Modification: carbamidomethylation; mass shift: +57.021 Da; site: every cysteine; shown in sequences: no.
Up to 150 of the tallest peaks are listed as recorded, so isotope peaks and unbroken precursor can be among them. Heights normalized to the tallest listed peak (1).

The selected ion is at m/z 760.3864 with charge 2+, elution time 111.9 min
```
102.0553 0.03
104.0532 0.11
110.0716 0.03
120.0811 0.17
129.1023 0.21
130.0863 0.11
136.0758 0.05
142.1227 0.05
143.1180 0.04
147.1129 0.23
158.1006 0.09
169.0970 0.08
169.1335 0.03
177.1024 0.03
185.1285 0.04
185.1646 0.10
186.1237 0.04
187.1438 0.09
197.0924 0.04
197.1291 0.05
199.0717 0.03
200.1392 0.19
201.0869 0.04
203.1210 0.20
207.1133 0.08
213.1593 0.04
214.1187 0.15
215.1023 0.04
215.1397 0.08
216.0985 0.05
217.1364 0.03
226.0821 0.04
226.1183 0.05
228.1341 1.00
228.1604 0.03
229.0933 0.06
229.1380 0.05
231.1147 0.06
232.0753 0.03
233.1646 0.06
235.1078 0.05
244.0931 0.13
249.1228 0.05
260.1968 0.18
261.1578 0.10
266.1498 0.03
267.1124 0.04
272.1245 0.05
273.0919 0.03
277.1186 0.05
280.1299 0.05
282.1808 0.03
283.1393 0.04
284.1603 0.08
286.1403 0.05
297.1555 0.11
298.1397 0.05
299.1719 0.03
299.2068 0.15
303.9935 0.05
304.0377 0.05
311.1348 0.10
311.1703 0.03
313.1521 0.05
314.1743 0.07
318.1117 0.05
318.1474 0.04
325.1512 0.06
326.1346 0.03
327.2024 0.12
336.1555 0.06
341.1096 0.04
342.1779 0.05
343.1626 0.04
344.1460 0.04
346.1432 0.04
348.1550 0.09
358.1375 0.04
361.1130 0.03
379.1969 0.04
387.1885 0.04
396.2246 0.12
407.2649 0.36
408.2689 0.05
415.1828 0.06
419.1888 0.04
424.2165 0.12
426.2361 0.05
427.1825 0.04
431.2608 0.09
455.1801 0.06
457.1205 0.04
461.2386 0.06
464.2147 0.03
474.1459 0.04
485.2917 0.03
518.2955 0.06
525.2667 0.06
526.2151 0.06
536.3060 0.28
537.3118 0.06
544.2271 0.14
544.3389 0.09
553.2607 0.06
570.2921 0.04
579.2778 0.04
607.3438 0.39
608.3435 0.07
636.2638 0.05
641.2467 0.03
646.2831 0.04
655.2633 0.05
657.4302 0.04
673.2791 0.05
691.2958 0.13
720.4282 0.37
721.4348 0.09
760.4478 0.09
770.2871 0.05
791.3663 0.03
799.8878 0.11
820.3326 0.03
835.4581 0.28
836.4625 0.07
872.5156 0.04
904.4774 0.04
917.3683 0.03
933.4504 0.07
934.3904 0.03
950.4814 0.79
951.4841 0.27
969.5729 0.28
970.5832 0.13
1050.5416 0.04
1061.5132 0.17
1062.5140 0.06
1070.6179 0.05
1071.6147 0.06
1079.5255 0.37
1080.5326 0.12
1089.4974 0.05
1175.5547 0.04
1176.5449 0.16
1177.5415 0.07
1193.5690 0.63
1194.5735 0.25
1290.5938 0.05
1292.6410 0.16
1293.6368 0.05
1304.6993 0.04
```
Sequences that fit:
1) GGIVNEN(deam)DIAEFLK: secure
Matched intensity: 63% | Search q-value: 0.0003
Peak assignments: 102.06 imm E, 120.08 imm F, 129.10 y1-H2O, 130.09 y1-NH3, 147.11 y1, 185.13 internal IA, 185.16 internal IV-CO, 186.12 internal VN-CO, 200.14 a3, 201.09 internal AE, 213.16 internal IV, 214.12 internal VN, 216.10 internal NE-CO, 226.08 internal NE-H2O, 228.13 b3, 229.14 b3 M+1, 233.16 internal FL-CO, 244.09 internal NE, 249.12 internal EF-CO, 260.20 y2, 261.16 internal FL, 277.12 internal EF, 299.21 a4, 325.15 internal VNE-H2O, 327.20 b4, 343.16 internal VNE, 344.15 internal N(deam)DI, 348.16 internal AEF, 407.26 y3, 408.27 y3 M+1, 415.18 internal N(deam)DIA, 424.22 b5-NH3, 461.24 internal IAEF, 474.15 internal NEN(deam)D, 518.30 y4-H2O, 536.31 y4, 537.31 y4 M+1, 553.26 b6-NH3, 570.29 b6, 607.34 y5, 608.34 y5 M+1, 720.43 y6, 721.43 y6 M+1, 835.46 y7, 836.46 y7 M+1, 933.45 y8-NH3, 950.48 y8, 951.48 y8 M+1, 1061.51 y9-H2O, 1062.51 y9-H2O M+1, 1079.53 y9, 1080.53 y9 M+1, 1175.55 y10-H2O, 1176.54 y10-NH3, 1177.54 y10-NH3 M+1, 1193.57 y10, 1194.57 y10 M+1, 1292.64 y11, 1293.64 y11 M+1

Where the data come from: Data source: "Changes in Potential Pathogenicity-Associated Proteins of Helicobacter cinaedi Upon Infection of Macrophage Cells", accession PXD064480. Organism of origin: Helicobacter cinaedi CCUG 18818 = ATCC BAA-847. The sample: strain: ATCC BAA-847. Proteins were proteolysed with trypsin. For these measurements the instrument was Q Exactive HF.